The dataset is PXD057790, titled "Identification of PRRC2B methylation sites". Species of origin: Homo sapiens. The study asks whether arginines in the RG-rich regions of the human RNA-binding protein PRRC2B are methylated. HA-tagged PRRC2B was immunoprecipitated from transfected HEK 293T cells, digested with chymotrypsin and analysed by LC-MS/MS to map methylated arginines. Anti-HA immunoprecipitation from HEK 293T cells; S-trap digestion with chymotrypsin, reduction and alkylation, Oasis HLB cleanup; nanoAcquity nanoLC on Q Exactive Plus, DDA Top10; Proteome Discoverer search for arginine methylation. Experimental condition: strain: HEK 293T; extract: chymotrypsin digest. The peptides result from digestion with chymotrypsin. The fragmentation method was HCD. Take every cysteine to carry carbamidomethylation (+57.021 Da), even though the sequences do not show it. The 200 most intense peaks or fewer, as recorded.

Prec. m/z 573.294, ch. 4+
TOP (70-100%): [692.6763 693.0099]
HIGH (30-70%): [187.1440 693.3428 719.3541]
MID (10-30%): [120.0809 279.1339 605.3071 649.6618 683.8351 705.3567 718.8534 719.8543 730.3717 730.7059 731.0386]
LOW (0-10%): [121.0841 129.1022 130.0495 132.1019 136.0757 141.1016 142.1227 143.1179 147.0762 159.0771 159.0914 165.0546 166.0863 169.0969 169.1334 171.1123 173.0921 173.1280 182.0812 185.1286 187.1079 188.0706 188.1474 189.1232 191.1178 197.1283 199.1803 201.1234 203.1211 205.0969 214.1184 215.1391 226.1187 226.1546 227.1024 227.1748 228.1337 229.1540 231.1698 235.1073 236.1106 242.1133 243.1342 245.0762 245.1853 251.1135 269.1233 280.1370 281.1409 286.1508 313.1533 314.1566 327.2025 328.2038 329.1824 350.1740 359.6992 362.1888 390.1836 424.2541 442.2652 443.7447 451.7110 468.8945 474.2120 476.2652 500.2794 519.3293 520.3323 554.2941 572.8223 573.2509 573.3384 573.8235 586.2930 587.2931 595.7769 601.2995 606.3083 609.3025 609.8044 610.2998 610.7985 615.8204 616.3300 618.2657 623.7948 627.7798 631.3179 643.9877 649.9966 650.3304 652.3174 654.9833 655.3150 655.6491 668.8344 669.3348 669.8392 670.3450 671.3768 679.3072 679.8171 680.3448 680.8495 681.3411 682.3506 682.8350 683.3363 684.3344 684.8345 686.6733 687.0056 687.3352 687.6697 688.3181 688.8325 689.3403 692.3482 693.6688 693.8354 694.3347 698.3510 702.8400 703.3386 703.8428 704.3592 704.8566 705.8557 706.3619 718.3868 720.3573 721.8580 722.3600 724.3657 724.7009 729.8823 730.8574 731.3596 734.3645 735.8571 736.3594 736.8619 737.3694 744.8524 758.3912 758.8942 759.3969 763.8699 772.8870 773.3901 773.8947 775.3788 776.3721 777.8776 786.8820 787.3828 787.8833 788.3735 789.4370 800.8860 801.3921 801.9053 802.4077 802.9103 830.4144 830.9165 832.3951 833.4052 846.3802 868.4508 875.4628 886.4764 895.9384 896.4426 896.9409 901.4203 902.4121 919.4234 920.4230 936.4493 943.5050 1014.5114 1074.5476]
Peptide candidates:
* TIERMGSGVERMGPAIERMGL: 0.99
Monoisotopic mass: 2289.1392 Da; Matched intensity: 55%; Bonds covered: 19 of 20; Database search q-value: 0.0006; Species: Homo sapiens; Peptide ends: one end was not made by the enzyme
Annotated peaks: 693.0099 y19 3+ isotope, 692.6763 y19 3+, 693.3428 y19 3+ 2nd isotope, 187.1440 a2, 730.3717 y20 3+, 730.7059 y20 3+ isotope, 605.3071 y5, 649.6618 y18 3+, 731.0386 y20 3+ 2nd isotope, 680.3448 y12 2+, 215.1391 b2, 786.8820 b15 2+, 702.8400 b13 2+, 132.1019 y1, 649.9966 y18 3+ isotope, 758.3912 y14 2+, 718.3868 y6, 703.3386 b13 2+ isotope, 787.3828 b15 2+ isotope, 680.8495 y12 2+ isotope, 650.3304 y18 3+ 2nd isotope, 188.1474 a2 isotope, 476.2652 y4, 758.8942 y14 2+ isotope, 896.4426 y17 2+ isotope, 830.4144 y16 2+, 789.4370 y7, 895.9384 y17 2+, 830.9165 y16 2+ isotope, 801.9053 y15 2+, 729.8823 y13 2+, 703.8428 b13 2+ 2nd isotope, 802.4077 y15 2+ isotope, 615.8204 y11 2+, 606.3083 y5 isotope, 832.3951 b8, 886.4764 y8, 787.8833 b15 2+ 2nd isotope, 943.5050 y9, 777.8776 b15-H2O 2+, 802.9103 y15 2+ 2nd isotope, 189.1232 y2, 468.8945 b13 3+, 197.1283 b2-H2O, 1074.5476 y10, 443.7447 y8 2+, 694.3347 b13-H2O 2+ isotope, 693.8354 b13-H2O 2+, 169.0969 int. PA, 286.1508 int. ER, 759.3969 y14 2+ 2nd isotope, 500.2794 b4, 171.1123 y2-H2O, 833.4052 b8 isotope, 896.9409 y17 2+ 2nd isotope, 631.3179 b5, 775.3788 b7, 185.1286 int. AI, 359.6992 y6 2+, 226.1187 int. GPA, 474.2120 int. ERMG, 243.1342 int. IE, 141.1016 int. PA-CO